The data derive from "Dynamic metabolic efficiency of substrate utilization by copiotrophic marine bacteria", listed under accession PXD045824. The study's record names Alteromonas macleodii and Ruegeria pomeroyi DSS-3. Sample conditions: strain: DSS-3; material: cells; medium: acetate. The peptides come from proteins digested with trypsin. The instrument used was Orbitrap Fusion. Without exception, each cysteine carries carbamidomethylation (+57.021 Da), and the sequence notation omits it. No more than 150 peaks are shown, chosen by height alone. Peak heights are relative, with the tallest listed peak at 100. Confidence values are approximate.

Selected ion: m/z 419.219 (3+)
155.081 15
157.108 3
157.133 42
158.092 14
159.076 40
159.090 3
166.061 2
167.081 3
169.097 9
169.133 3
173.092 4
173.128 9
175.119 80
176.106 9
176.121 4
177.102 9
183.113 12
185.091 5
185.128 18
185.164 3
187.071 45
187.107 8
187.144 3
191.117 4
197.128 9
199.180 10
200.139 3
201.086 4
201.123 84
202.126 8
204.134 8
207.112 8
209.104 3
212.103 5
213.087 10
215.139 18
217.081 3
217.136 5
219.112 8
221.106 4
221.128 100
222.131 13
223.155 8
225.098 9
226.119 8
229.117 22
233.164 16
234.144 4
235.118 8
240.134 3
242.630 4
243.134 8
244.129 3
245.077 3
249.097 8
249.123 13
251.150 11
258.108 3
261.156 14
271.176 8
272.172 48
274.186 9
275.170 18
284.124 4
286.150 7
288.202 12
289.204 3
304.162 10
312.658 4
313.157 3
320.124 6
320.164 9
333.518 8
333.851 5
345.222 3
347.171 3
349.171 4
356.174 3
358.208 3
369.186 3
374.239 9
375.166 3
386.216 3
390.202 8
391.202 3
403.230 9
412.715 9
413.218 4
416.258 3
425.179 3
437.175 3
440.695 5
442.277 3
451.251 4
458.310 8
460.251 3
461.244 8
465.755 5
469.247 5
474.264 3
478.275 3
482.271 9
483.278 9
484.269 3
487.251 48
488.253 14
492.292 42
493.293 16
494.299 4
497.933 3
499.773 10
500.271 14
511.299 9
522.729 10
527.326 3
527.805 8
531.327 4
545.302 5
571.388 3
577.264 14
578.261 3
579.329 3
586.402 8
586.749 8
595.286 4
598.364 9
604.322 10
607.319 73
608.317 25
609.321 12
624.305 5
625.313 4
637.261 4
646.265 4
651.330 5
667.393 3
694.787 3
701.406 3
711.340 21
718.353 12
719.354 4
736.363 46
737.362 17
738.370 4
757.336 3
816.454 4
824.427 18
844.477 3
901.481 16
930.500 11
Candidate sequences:
#1 GEAPGGYLHLNK	0.90
Matched intensity: 10%
Backbone bonds with an ion: 7 of 11
Measured neutral mass: 1254.635 Da
Order taken from the database: G1-E2, G6-L8, N11-K12
Marked peaks: b2 187.071, a2 159.076, y8 901.481, y2 261.156, y9(2+) 499.773, y3 374.239, y4 511.299, y9(3+) 333.518, y9(3+) isotope 333.851, y8(2+) 451.251, y2-NH3 244.129, y7 844.477, b3 258.108
Looks chimeric with: TFAIISHPDAGK, 3+, precursor 419.56. Ions: y2 204.134, b2 249.123, y3 275.170, y5 487.251, y7 711.340, y8 824.427